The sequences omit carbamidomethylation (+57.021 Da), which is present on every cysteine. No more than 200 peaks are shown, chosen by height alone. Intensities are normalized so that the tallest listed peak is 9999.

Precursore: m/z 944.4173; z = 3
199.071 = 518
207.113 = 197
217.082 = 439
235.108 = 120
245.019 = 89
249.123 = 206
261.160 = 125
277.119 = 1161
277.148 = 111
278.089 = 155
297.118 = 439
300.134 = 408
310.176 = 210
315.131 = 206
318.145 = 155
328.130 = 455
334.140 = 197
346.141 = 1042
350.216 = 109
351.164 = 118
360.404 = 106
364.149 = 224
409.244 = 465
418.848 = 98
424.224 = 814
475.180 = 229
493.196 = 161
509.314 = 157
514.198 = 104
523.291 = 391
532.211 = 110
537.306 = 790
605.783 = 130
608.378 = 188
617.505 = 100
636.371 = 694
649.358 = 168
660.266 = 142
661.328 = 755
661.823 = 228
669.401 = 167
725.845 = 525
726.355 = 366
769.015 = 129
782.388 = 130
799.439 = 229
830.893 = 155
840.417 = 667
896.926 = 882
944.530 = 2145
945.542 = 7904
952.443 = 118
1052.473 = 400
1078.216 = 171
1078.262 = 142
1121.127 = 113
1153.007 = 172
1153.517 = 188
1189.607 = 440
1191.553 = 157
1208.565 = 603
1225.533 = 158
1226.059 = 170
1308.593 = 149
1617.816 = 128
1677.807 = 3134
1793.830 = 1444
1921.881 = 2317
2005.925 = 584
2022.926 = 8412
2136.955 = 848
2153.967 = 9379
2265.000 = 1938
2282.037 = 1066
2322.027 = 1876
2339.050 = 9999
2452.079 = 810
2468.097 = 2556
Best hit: ESFEGQMTEDNIELGVCNENGFRR, 0.99
Modifications: only the fixed ones
Elemental formula: C116H179N35O44S2
Precursor error: +0.5 ppm
Cleavages seen: 15 of 23
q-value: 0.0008
From protein: Proteasome subunit alpha type (NEMVEDRAFT_v1g165493, A7S263)
Position in protein: 196-219
Observed mass: 2830.230 Da
Fragment matches:
199.071 b2-H2O
207.113 int(SF-CO)
217.082 b2
235.108 int(SF)
249.123 int(FE-CO)
277.119 int(FE)
297.118 int(EGQ-H2O)
315.131 int(EGQ)
334.140 int(FEG)
346.141 b3-H2O
364.149 b3
475.180 b4-H2O
493.196 b4
532.211 b5-H2O
649.358 y5
660.266 b6-H2O
661.328 y11++
725.845 y12++
782.388 y13++
830.893 y14-NH3++
896.926 y15++
952.443 y16-H2O++
1052.473 y8
1191.553 y10-NH3
1208.565 y10
1225.533 y21-H2O++
1677.807 y14
1921.881 y16
2005.925 y17-NH3
2022.926 y17
2136.955 y18-NH3
2153.967 y18
2265.000 y19-NH3
2282.037 y19
2322.027 y20-NH3
2339.050 y20
2468.097 y21

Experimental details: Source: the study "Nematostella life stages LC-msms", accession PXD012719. Sample: Nematostella vectensis. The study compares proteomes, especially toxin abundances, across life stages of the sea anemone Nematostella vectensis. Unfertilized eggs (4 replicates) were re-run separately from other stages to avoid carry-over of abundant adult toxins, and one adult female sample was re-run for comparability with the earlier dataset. The proteins were cleaved with trypsin. Mass spectrometer used: Q Exactive. Fragments with a clear isotope pattern were recalculated as singly charged ions.